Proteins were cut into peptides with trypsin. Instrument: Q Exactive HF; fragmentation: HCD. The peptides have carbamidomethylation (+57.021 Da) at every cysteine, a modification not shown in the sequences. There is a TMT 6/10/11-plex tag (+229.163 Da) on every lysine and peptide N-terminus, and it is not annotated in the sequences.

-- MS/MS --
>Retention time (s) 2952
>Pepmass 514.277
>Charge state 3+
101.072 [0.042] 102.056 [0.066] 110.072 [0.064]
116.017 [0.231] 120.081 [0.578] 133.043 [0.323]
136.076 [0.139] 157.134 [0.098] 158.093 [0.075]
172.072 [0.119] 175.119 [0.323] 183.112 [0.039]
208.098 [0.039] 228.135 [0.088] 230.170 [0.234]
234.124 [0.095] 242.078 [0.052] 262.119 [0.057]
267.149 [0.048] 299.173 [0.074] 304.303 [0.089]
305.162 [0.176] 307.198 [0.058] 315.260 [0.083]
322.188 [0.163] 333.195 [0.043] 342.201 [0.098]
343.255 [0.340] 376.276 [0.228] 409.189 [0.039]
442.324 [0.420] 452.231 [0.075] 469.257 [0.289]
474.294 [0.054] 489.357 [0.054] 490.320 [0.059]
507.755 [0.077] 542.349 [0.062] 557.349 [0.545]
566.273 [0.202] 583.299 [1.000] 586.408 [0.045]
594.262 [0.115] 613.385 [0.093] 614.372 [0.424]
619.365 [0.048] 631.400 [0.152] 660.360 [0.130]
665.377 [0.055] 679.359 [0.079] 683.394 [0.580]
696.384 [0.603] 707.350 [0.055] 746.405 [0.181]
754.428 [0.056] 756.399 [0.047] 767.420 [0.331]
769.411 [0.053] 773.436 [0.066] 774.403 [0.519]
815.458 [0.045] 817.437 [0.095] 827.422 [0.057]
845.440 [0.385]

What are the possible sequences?
LVN(deam)GCALNFFR [near certain]

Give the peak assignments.
- 583.299: y4
- 696.384: y5
- 120.081: imm. F
- 557.349: b3
- 774.403: b5
- 614.372: b4
- 442.324: b2
- 845.440: b6
- 343.255: b1
- 767.420: y6
- 133.043: imm. C(cam)
- 175.119: y1
- 469.257: y3
- 230.170: cleaved tag
- 566.273: y4-17
- 746.405: a5
- 305.162: y2-17
- 322.188: y2
- 234.124: int(NF-28)
- 228.135: int(LN)
- 315.260: a1
- 679.359: y5-17
- 452.231: y3-17
- 158.093: y1-17
- 299.173: int(ALN)
- 262.119: int(NF)
- 827.422: b6-18
- 756.399: b5-18
- 409.189: int(NFF)